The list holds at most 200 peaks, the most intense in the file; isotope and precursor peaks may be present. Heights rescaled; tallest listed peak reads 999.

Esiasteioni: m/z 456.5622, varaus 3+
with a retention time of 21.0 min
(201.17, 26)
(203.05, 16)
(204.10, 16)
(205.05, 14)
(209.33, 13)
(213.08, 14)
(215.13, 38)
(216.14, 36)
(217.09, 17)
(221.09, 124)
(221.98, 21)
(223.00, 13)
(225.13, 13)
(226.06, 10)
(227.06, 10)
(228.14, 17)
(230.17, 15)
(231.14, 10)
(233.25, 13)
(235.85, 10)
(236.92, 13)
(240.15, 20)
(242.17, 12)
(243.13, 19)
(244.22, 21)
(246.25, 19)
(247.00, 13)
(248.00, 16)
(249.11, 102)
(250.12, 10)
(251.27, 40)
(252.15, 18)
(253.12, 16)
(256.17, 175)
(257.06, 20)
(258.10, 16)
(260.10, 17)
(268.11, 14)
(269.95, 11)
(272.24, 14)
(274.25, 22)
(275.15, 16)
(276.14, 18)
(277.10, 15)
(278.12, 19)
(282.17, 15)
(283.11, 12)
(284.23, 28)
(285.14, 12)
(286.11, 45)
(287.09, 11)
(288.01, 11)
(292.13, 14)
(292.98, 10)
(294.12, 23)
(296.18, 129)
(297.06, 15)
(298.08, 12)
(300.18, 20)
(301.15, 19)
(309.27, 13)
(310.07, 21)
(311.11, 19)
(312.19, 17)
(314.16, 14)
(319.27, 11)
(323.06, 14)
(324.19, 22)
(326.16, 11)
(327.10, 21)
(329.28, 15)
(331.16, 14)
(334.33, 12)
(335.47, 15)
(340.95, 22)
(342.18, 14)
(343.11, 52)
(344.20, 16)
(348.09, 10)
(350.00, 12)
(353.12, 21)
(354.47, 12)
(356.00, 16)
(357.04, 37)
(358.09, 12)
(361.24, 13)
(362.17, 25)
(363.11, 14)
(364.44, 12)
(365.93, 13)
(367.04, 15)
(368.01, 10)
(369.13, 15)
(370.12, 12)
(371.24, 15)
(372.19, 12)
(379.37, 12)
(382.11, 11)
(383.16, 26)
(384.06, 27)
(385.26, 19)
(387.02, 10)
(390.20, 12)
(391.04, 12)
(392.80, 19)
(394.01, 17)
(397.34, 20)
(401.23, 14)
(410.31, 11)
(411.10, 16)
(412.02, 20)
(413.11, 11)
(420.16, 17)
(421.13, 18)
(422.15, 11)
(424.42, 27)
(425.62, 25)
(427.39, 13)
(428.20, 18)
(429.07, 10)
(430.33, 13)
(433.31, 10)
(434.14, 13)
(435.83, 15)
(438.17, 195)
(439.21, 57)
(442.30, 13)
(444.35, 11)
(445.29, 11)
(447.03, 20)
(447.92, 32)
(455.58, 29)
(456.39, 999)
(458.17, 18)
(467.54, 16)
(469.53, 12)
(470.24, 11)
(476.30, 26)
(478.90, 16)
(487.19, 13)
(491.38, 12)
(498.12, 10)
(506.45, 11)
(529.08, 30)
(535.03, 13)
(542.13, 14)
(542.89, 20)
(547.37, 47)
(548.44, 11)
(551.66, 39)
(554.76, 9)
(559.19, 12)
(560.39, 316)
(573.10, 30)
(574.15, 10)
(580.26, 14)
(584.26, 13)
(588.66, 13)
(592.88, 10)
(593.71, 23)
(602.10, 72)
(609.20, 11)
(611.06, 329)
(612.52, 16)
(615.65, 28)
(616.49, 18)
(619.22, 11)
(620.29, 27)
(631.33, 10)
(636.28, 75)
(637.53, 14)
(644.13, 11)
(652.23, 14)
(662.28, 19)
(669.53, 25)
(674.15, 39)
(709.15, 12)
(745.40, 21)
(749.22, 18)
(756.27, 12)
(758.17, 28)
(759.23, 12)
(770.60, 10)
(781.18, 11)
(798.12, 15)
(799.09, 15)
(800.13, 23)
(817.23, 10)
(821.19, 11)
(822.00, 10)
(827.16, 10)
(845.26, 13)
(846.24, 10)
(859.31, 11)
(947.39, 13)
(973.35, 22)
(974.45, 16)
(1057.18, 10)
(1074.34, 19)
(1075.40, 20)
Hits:
  FTWRDDANSKK [high]
Mods: none; Precursor mass error: +1.3 ppm; Intensity explained: 21%; Residues whose order the peaks leave open: W3-R4, D5-A7, N8-K11
Interpreted peaks: a2+ at 221.09, b2+ at 249.11, b4++ at 296.18, b7-NH3++ or b7-H2O++ at 438.17, y4+ at 476.30, y9++ at 560.39, y10++ at 611.06

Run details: Organism: Bacillus subtilis subsp. subtilis NCIB 3610 = ATCC 6051 = DSM 10. Digested with trypsin. Fragment ions were generated by HCD. Low-resolution MS/MS; allow 0.5 m/z on fragment masses.